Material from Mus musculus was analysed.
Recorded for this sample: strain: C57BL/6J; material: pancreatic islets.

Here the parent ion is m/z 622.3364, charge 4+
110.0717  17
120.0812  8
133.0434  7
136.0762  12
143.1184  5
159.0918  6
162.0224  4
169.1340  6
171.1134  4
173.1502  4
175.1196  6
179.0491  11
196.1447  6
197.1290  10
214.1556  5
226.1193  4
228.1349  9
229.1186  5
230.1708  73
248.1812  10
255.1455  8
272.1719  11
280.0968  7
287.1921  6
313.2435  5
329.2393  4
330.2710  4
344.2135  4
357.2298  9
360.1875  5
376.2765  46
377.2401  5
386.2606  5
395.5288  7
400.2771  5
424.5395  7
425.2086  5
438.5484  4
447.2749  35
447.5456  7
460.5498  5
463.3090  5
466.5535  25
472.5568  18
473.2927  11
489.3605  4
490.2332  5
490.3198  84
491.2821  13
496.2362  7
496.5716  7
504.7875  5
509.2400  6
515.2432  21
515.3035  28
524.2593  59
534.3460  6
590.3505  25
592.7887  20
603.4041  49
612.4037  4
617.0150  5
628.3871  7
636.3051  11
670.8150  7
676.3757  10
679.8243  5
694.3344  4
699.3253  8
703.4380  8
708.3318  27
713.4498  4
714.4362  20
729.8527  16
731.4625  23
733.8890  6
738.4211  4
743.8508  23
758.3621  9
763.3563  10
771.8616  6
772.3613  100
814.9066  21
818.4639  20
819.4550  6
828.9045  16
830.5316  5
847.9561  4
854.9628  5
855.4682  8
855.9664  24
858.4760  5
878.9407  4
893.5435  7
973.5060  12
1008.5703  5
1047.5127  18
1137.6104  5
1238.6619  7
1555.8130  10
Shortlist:
1. [TMT6plex]-VC[Carbamidomethyl]REASN[Deamidated]HSSGAGLVQINK[TMT6plex] (confidence 99%)
Chemical formula: C98[13C]8H178N30[15N]2O34S
Error: +2.1 ppm
Stretches of unproven order: C2-N7
Peak identities:
110.07 → Imm-H
133.04 → Imm-C(cam)
143.12 → internal-GL-CO
171.11 → internal-GL
228.13 → internal-VQ
230.17 → cleaved tag
329.24 → b1
376.28 → y1
395.53 → b8+++
424.54 → b9+++
472.56 → b11+++
473.29 → y2-NH3
490.32 → y2
496.24 → b12+++
496.57 → b12+++ 13C
515.24 → b13+++
524.26 → b7++
592.79 → b8++
603.40 → y3
636.31 → b9++
670.82 → b10-H2O++
679.82 → b10++
699.33 → b11-H2O++
708.33 → b11++
713.45 → y4-H2O
714.44 → y4-NH3
731.46 → y4
743.85 → b12++
763.36 → b13-H2O++
772.36 → b13++
828.90 → b14++
830.53 → y5
847.96 → y15-H2O++
1047.51 → b7